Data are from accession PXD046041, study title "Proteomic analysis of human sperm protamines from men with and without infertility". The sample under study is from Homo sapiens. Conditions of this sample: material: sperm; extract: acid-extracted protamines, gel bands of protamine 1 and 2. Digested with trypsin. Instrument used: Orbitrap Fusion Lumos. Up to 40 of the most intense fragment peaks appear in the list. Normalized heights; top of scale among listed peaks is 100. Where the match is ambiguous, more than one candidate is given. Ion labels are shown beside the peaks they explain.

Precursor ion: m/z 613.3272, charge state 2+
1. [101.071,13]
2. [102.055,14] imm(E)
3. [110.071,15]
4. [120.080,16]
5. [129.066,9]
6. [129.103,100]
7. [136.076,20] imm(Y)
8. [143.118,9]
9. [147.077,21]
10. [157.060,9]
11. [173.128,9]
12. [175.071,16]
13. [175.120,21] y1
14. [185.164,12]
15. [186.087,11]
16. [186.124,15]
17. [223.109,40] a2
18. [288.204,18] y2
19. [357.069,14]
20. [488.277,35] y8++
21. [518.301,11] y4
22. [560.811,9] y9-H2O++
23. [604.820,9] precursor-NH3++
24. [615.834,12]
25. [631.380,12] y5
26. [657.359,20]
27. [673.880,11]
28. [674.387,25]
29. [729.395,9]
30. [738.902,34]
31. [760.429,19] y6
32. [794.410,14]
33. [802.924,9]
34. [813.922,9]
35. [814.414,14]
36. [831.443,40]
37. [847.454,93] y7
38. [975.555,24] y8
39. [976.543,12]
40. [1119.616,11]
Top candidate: SYKSEITELR
ID confidence: secure
Formula: C53H88N14O19 | Monoisotopic mass: 1224.6350 Da | Error: +3.9 ppm | Matched intensity: 40% | Bonds covered: 7 of 9 | Protein: Keratin, type I cytoskeletal 10 (KRT10, P13645) | Taxon: Homo sapiens | Residues the ladder does not order: S1-Y2, T7-E8